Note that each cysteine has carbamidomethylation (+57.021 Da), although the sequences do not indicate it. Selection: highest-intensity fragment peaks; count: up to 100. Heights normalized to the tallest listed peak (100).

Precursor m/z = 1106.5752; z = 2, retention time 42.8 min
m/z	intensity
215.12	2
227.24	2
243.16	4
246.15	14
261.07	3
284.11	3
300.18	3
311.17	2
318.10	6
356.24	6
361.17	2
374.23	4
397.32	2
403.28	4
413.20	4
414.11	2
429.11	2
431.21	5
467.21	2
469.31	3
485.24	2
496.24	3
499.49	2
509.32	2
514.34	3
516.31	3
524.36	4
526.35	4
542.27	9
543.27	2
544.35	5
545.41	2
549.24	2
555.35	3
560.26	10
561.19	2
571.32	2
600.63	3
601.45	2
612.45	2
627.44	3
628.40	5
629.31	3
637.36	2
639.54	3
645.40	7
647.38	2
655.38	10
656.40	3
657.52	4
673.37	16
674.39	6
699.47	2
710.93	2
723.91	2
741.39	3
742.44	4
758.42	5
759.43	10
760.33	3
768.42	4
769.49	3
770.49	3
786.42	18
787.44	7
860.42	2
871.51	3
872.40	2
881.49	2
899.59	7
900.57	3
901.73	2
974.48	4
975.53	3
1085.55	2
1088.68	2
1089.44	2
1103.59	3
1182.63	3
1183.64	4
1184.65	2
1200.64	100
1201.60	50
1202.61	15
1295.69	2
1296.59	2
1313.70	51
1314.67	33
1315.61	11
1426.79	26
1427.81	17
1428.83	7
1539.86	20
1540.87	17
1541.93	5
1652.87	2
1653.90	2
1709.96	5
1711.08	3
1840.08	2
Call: EIMEGILILPENTPLGMDAR
Match probability: 0.99
Mass error: +3.6 ppm
Bond coverage: 15 of 19
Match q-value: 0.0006
Precursor neutral mass: 2211.136 Da
Stretches of unproven order: E1-I2, P14-L15, G16-M17, A19-R20
Assignments: 246.15 -> y2; 361.17 -> y3; 549.24 -> y5; 759.43 -> y7; 860.42 -> y8; 974.48 -> y9; 1103.59 -> y10; 1200.64 -> y11; 1313.70 -> y12; 657.52 -> y12^2; 1426.79 -> y13; 1539.86 -> y14; 770.49 -> y14^2; 1652.87 -> y15; 1709.96 -> y16; 243.16 -> b2; 374.23 -> b3; 560.26 -> b5; 673.37 -> b6; 786.42 -> b7; 899.59 -> b8; 741.39 -> y7-H2O; 742.44 -> y7-NH3; 1085.55 -> y10-H2O; 1182.63 -> y11-H2O; 1183.64 -> y11-NH3; 1295.69 -> y12-H2O; 1296.59 -> y12-NH3; 356.24 -> b3-H2O; 485.24 -> b4-H2O; 542.27 -> b5-H2O; 655.38 -> b6-H2O; 768.42 -> b7-H2O; 881.49 -> b8-H2O; 215.12 -> a2; 758.42 -> a7; 871.51 -> a8; 543.27 -> b5-H2O iso1; 561.19 -> b5 iso1; 656.40 -> b6-H2O iso1; 674.39 -> b6 iso1; 760.33 -> y7 iso1; 787.44 -> b7 iso1; 900.57 -> b8 iso1; 975.53 -> y9 iso1; 1184.65 -> y11-NH3 iso1; 1201.60 -> y11 iso1; 1314.67 -> y12 iso1; 1427.81 -> y13 iso1; 1540.87 -> y14 iso1; 1653.90 -> y15 iso1; 1711.08 -> y16 iso1

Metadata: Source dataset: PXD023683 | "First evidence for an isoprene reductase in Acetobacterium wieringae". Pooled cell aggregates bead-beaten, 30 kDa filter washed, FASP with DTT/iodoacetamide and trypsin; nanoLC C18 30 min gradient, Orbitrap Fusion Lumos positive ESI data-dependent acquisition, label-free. Sample conditions: organism: enrichment culture (Acetobacterium wieringae and Comamonas sp.); material: cells; medium: H2/bicarbonate minimal medium; treatment: isoprene; time: 10 days. The peptides result from digestion with trypsin. The spectra come from Orbitrap Fusion Lumos, and fragmentation was by HCD. MS2 resolution: low (0.5 m/z tolerance).